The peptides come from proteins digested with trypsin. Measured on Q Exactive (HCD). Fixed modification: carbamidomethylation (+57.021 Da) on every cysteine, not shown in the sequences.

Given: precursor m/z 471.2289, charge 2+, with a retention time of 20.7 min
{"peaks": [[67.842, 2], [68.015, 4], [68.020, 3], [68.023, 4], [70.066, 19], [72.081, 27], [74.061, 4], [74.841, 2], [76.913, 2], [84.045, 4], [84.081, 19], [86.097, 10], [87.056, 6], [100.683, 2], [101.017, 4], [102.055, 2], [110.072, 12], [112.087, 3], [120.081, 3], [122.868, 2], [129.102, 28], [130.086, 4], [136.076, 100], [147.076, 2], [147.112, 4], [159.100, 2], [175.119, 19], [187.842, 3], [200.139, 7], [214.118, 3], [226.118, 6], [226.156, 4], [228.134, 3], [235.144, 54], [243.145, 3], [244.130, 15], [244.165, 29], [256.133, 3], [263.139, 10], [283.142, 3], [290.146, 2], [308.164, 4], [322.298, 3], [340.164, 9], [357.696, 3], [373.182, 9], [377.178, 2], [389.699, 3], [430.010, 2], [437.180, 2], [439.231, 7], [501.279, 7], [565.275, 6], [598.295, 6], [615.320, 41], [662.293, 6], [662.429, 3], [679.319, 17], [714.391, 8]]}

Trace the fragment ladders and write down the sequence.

Precursor (2+) at m/z 471.2289: neutral mass 940.443 Da.

y series (read from the C-terminus; start 19.018, water plus a proton):
y1 175.119: +156.101 = R
y2 290.146: +115.027 = D
y3 437.180: +147.034 = M(+15.99)
y4 565.275: +128.095 = K
y5 679.319: +114.044 = N
Taking the last y ion from MH+ leaves 262.13 = a gap that fits V + Y (order open)

In the b series, reading runs from the N-terminus and begins at a proton (1.007):
b2 263.139: +262.132 = a gap that fits V + Y (order open)
b3 377.178: +114.039 = N

These steps get as far as [262.132]NKM(ox)DR, leaving the gaps open.

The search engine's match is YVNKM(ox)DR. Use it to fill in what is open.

YV accounts for the 262.132 gap (calc. 262.132).
Peptide mass: 940.444 Da (calculated).

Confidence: almost certain
Matched peaks: y1 at 175.119, y2 at 290.146, y3 at 437.180, y4 at 565.275, y4++ at 283.142, y5 at 679.319, y5++ at 340.164, y6++ at 389.699, b2 at 263.139, b3 at 377.178, y3-CH4SO at 373.182, y4-CH4SO at 501.279, y5-CH4SO at 615.320, y5-NH3 at 662.293, y5-CH4SO++ at 308.164, y6-CH4SO at 714.391, y6-CH4SO++ at 357.696, a2 at 235.144, prec-CH4SO++ at 439.231, int VN at 214.118, int NK at 243.145, Imm-V at 72.081, Imm-K-NH3 at 84.081, Imm-N at 87.056, Imm-R-NH3 at 112.087, Imm-Y at 136.076